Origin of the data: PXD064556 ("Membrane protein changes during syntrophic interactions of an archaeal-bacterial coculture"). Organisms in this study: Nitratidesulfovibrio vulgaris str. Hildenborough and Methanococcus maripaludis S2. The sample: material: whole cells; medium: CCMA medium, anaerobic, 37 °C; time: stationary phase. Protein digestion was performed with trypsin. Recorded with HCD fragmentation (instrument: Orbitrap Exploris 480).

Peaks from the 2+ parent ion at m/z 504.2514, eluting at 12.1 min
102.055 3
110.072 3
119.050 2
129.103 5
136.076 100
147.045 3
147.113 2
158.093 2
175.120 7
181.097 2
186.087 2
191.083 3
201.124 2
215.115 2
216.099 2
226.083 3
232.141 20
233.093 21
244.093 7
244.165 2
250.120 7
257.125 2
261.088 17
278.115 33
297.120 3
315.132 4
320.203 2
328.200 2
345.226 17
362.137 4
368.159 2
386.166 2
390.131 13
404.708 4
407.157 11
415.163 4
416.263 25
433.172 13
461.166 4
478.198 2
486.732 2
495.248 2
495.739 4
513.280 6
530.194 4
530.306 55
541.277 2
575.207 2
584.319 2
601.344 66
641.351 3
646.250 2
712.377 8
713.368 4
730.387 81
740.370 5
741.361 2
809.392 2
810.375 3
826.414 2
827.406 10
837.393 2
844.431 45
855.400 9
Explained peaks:
175.120 → y1+
232.141 → y2+
345.226 → y3+
416.263 → y4+
530.306 → y5+
601.344 → y6+
730.387 → y7+
844.431 → y8+
278.115 → b2+
407.157 → b3+
478.198 → b4+
158.093 → y1-NH3+
215.115 → y2-NH3+
328.200 → y3-NH3+
513.280 → y5-NH3+
584.319 → y6-NH3+
712.377 → y7-H2O+
826.414 → y8-H2O+
827.406 → y8-NH3+
261.088 → b2-NH3+
390.131 → b3-NH3+
461.166 → b4-NH3+
575.207 → b5-NH3+
646.250 → b6-NH3+
250.120 → a2+
495.248 → precursor-H2O++
495.739 → precursor-NH3++
186.087 → int(AN)
216.099 → int(NE-CO)
226.083 → int(NE-H2O)
244.093 → int(NE)
257.125 → int(ANA)
297.120 → int(NEA-H2O)
315.132 → int(NEA)
386.166 → int(EANA)
102.055 → Imm-E
136.076 → Imm-Y
Best match: YNEANAIGR (very high)
Modified residues: none | Calculated mass: 1006.4832 Da | Error: +5.0 ppm | Share of listed intensity explained: 84% | Protein: Transcription termination/antitermination protein NusA (nusA, Q72EQ9) | Organism: Nitratidesulfovibrio vulgaris | Stretches of unproven order: none